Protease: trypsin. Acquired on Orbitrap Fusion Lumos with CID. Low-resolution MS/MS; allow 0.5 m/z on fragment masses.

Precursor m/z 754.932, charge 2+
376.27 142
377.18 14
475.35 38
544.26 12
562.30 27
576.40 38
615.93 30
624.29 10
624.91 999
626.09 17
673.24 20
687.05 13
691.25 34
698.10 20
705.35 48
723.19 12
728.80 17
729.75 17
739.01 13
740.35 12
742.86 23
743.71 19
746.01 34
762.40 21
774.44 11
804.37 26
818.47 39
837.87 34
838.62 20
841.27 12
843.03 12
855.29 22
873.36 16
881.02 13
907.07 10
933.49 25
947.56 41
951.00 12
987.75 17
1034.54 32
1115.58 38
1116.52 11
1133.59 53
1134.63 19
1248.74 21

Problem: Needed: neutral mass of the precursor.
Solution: That works out to 1507.849 Da: (m/z − 1.00728) × 2.

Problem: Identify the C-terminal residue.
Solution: Lysine [K].

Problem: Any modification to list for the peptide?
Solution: Yes, it bears a TMT 6/10/11-plex tag on K11.

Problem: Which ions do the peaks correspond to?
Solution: 624.91: y9^2, 376.27: y1, 1133.59: b10, 705.35: y4, 947.56: y6, 818.47: y5, 475.35: y2, 576.40: y3, 1115.58: b10-18, 746.01: p-18^2, 691.25: b6, 1034.54: b9, 615.93: y9-18^2, 562.30: b5, 804.37: b7, 933.49: b8, 1248.74: y9, 377.18: y1 iso1, 1116.52: b10-18 iso1

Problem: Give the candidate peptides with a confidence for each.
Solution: LFPGFEIETVK(+229.16)
Match confidence: very high, 99%
Also possible: nothing close

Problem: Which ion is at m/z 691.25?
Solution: The annotation at m/z 691.25 is b6, which stands for the first 6 residues (LFPGFE), charge 1+.

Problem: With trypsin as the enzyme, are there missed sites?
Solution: No missed cleavages.

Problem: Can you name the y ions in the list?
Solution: y1, y2, y3, y4, y5, y6 and y9.

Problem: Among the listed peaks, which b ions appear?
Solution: b5, b6, b7, b8, b9 and b10.